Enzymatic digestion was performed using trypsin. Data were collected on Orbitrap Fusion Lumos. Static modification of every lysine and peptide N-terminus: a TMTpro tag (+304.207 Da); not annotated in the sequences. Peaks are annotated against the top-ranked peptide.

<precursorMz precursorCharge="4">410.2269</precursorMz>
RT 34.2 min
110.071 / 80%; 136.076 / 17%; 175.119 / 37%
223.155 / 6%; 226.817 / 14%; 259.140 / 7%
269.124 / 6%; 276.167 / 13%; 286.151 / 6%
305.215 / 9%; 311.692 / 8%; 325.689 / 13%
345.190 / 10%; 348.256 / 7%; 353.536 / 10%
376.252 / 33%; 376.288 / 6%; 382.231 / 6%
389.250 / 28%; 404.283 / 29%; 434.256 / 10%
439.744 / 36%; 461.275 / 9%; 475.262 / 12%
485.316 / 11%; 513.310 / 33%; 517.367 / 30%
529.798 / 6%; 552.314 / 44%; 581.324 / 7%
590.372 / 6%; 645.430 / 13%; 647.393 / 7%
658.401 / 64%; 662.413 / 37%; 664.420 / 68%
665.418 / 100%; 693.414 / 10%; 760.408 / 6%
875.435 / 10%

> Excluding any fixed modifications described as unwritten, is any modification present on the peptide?
No.

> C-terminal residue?
That is arginine (R).

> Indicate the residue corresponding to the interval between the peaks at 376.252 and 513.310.
With a residue mass of 137.059, histidine (H) matches the gap of 137.058.

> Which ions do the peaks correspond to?
y1 +R at 175.12, y2 +T at 276.17, y3 +I at 389.25, y4 +Y at 552.31, y5++ +H at 345.19, y6 +A at 760.41, y7 +D at 875.44, b1 +A at 376.25, b2 +H at 513.31, b3++ +H at 325.69, b4++ +L at 382.23, b5++ +D at 439.74, b6++ +A at 475.26, y2-NH3 at 259.14, a1 at 348.26, a2 at 485.32, immonium H at 110.07, immonium Y at 136.08, tag ion at 305.22

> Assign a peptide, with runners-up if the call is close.
AHHLDAHYITR, probability 99%

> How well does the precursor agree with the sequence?
The expected m/z is 410.2262, making the error +1.6 ppm.

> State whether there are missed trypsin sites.
None.

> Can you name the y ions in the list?
y1, y2, y3, y4, y5, y6 and y7.

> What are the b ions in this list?
b1, b2, b3, b4, b5 and b6.